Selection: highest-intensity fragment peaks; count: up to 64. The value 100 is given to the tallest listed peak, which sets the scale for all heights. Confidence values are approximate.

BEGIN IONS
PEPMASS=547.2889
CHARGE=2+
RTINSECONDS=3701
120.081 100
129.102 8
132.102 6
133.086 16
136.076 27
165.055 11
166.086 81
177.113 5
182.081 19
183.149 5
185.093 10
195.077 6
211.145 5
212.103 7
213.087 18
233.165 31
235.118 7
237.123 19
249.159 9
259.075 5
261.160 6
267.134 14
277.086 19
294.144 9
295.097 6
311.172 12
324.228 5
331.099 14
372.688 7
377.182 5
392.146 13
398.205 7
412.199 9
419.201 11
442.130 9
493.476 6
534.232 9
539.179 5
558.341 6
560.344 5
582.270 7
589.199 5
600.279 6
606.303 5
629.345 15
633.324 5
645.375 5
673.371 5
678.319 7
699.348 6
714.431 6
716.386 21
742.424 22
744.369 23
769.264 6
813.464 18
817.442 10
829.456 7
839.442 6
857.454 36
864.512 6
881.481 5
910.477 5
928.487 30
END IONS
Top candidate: DPSPHPLLAF - 0.99
Mods: none; Mass error: +2.6 ppm; Explained intensity: 50%; Organism: Homo sapiens; Precursor neutral mass: 1092.563 Da
What each peak is: {"F immonium": 120.081, "y1": 166.086, "internal-PL-CO": 183.149, "a2": 185.093, "b2-H2O": 195.077, "internal-PL": 211.145, "b2": 213.087, "internal-PH": 235.118, "y2": 237.123, "internal-PLL": 324.228, "b7++": 372.688, "internal-PSPH": 419.201, "b5": 534.232, "internal-PHPLL": 558.341, "y5": 560.344, "internal-PSPHPL": 629.345, "b7": 744.369, "a8": 829.456, "b8-H2O": 839.442, "b8": 857.454, "y8": 881.481, "b9-H2O": 910.477, "b9": 928.487}

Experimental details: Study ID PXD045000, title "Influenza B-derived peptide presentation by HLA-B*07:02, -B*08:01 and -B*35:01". Source species: Homo sapiens. The sample: strain: C1R.B*35:01; material: B-lymphoblastoid cells; genotype: transfected with HLA-B*35:01; treatment: uninfected; extract: HLA class I peptides immunopurified with W6/32 antibody; fraction: pool 9. Proteolytic digestion was not part of the sample preparation. Instrument | Q Exactive.